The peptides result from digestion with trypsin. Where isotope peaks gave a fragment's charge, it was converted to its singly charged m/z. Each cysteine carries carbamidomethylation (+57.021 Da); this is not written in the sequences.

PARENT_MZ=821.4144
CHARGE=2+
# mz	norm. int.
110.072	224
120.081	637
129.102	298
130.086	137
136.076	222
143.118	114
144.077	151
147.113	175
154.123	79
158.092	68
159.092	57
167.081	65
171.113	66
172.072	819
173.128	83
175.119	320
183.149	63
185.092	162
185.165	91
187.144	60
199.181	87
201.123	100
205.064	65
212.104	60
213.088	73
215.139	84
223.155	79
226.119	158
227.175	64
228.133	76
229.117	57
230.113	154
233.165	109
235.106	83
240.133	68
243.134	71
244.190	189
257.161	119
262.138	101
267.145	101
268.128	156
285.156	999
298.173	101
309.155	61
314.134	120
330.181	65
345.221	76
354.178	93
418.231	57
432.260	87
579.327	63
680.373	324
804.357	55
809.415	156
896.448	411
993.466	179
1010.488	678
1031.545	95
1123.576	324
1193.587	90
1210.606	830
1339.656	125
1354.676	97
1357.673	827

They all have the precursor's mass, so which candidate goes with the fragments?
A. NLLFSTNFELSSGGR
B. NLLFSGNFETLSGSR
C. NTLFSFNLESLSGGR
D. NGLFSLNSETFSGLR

(D)
Number of matched b and y ions: 2 for A, 4 for B, 1 for C and 13 for D.

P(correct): 0.99
Assigned peaks: [(120.081, "imm F"), (143.118, "internal GL-28"), (144.077, "a2"), (158.092, "y1-17"), (171.113, "internal GL"), (172.072, "b2"), (173.128, "internal SL-28"), (175.119, "y1"), (201.123, "internal SL"), (228.133, "internal LN"), (235.106, "internal FS"), (257.161, "a3"), (267.145, "b3-18"), (268.128, "b3-17"), (285.156, "b3"), (345.221, "y3"), (432.260, "y4"), (579.327, "y5"), (680.373, "y6"), (809.415, "y7"), (896.448, "y8"), (993.466, "y9-17"), (1010.488, "y9"), (1123.576, "y10"), (1193.587, "y11-17"), (1210.606, "y11"), (1339.656, "y12-18"), (1357.673, "y12")]